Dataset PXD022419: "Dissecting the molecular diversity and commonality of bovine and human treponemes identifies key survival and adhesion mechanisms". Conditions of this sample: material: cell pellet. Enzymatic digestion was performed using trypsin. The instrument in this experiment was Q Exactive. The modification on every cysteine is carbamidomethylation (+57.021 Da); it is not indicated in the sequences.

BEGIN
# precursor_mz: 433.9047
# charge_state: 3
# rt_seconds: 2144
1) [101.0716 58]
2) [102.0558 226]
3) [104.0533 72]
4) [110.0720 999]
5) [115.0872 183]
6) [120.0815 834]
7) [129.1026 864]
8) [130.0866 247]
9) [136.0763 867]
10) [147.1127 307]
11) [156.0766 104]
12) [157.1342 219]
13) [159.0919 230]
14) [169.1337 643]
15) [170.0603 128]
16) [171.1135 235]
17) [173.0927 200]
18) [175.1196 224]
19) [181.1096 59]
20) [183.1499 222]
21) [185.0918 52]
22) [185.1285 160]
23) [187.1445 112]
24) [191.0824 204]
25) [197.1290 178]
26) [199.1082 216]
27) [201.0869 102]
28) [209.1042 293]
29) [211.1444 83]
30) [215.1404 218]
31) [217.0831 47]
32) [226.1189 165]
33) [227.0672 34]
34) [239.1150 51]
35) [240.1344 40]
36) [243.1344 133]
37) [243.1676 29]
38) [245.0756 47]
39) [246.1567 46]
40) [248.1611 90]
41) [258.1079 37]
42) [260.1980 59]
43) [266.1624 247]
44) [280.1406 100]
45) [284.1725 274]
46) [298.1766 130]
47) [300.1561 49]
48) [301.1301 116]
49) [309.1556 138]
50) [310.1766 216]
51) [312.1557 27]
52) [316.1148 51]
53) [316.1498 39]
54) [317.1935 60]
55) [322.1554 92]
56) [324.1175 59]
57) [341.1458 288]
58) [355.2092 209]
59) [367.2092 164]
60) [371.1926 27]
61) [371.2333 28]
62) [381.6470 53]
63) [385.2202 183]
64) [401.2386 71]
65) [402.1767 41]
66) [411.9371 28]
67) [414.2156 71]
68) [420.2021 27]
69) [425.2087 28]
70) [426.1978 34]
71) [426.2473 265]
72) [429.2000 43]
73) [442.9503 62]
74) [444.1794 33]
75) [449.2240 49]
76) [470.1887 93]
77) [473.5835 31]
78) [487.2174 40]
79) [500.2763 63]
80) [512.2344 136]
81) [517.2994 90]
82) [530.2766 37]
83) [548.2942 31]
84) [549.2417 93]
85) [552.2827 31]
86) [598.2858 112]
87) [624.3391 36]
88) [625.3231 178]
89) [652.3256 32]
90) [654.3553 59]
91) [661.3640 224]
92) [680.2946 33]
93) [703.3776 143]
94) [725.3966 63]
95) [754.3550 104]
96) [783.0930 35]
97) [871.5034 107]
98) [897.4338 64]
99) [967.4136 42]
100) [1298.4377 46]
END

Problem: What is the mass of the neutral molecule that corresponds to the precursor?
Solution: With 1.00728 as the proton mass, (m/z − 1.00728) × 3 = 1298.692 Da.

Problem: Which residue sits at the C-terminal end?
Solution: K = lysine.

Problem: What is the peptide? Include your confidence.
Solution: IAEDPILYHTK
Certainty: 99%

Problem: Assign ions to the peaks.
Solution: immonium E 102.0558; immonium H 110.0720; y1-H2O 129.1026; y1-NH3 130.0866; immonium Y 136.0763; y1 147.1127; a2 157.1342; b2 185.1285; y2 248.1611; AED internal 316.1148; y3-H2O 367.2092; y3 385.2202; YHT internal 402.1767; LYH internal 414.2156; b4 429.2000; y4-H2O 530.2766; y5 661.3640; PILYHT internal 725.3966; y7 871.5034